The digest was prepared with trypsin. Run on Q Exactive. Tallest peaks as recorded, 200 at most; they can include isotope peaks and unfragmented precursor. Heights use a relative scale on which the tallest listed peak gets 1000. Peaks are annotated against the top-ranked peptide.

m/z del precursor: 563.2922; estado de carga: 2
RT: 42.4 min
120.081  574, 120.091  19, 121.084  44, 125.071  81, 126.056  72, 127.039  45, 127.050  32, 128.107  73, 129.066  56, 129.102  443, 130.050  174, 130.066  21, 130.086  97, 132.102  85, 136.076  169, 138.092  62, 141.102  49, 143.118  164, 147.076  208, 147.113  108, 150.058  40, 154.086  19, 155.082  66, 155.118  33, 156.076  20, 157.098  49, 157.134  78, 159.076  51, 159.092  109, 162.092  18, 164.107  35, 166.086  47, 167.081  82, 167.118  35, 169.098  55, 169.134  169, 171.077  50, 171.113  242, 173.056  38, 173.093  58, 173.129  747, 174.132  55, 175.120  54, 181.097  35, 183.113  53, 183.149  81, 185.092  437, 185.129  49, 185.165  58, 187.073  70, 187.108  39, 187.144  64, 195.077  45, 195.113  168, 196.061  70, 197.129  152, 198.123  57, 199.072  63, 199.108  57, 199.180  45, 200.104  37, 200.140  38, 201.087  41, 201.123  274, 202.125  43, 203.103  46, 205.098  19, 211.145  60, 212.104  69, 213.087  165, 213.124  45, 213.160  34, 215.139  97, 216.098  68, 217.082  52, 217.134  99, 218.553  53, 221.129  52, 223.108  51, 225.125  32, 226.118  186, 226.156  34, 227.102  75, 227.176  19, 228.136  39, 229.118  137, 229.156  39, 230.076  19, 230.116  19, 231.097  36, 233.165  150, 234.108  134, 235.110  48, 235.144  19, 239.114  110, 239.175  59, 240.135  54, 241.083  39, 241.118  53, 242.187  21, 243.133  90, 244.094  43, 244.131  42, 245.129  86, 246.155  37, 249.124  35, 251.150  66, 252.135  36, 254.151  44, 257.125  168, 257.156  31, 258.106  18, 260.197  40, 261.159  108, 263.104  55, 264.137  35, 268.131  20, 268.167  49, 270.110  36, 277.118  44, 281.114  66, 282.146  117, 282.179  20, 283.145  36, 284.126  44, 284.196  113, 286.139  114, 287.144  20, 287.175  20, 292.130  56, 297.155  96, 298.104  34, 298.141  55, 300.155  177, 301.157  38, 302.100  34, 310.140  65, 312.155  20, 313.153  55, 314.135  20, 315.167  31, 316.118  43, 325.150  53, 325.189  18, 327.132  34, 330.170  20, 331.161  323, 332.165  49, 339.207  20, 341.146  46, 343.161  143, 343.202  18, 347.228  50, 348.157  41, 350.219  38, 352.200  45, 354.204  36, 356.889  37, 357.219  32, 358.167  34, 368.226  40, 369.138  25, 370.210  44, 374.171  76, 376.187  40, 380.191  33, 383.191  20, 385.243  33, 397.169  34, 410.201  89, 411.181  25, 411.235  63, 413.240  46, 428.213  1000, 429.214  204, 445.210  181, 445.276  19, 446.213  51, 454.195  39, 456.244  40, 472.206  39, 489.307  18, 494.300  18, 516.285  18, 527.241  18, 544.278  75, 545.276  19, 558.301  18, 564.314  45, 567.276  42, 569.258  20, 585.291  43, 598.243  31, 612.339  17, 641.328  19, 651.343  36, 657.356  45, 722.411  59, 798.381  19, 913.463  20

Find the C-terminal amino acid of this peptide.
Glutamine [Q].

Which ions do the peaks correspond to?
129.066 is y1-H2O; 130.050 is y1-NH3; 147.076 is y1; 173.056 is b2; 216.098 is y2-H2O; 217.082 is y2-NH3; 234.108 is y2; 235.110 is y2 iso1; 268.131 is b3-H2O; 282.146 is int(PPS); 284.196 is int(LGI); 286.139 is b3; 287.144 is b3 iso1; 300.155 is int(GIE); 301.157 is int(GIE) iso1; 313.153 is y3-H2O; 314.135 is y3-NH3; 315.167 is a4; 325.150 is b4-H2O; 331.161 is y3; 332.165 is y3 iso1; 343.161 is b4; 410.201 is y4-H2O; 413.240 is int(LGIE); 428.213 is y4; 429.214 is y4 iso1; 456.244 is b5; 567.276 is b6-H2O; 585.291 is b6

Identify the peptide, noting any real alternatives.
GDLGIEIPPSQ, almost certain, 99%